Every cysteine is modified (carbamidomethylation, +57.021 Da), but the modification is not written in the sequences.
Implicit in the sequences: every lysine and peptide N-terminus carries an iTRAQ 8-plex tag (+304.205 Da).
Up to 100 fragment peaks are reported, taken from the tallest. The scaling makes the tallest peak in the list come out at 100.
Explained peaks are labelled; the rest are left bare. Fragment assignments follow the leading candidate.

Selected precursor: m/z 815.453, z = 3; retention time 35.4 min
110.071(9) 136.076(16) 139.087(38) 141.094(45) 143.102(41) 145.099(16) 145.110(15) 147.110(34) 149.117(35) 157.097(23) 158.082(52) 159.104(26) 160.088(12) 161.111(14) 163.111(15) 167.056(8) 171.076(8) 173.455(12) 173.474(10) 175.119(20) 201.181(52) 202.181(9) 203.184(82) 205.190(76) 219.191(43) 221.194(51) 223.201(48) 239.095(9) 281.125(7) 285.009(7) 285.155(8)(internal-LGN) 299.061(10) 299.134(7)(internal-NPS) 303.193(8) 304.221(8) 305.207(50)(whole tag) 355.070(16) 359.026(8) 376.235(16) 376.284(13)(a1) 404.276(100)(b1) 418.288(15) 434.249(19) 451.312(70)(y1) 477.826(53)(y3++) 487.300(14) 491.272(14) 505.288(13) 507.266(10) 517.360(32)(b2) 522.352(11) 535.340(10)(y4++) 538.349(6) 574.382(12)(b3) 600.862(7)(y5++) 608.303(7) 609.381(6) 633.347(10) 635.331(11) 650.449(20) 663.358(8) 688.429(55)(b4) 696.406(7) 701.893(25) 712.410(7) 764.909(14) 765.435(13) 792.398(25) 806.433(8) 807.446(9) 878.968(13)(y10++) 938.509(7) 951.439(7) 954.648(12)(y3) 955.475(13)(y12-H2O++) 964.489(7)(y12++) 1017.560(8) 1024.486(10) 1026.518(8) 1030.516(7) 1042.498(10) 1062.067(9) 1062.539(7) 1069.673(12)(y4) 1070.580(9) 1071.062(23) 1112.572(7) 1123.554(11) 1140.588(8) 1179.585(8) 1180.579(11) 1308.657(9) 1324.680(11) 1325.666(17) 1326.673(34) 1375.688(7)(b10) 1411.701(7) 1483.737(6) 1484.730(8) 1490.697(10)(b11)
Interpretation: VLGNPSNEEMN[+0.9840]AKK
Conf.: 99%
Share of listed intensity explained: 26%
Bonds covered: 8 of 13
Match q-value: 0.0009
Stretches of unproven order: P5-E9, A12-K13

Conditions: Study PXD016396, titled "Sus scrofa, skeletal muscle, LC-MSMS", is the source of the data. The sample was prepared from Sus scrofa domesticus. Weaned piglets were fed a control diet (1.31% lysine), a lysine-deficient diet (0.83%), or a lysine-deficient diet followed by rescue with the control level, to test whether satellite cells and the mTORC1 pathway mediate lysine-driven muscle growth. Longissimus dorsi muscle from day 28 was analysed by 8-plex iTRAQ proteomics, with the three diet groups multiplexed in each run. Recorded for this sample: run type: fraction series; strain: Duroc x Landrace x Large White crossbred; material: longissimus dorsi skeletal muscle; multiplexed diets: control (1.31% lysine), lysine deficiency (0.83% lysine), lysine rescue, pooled reference; fraction: 8. Digestion: trypsin. Instrument: Orbitrap Fusion; fragmentation: HCD.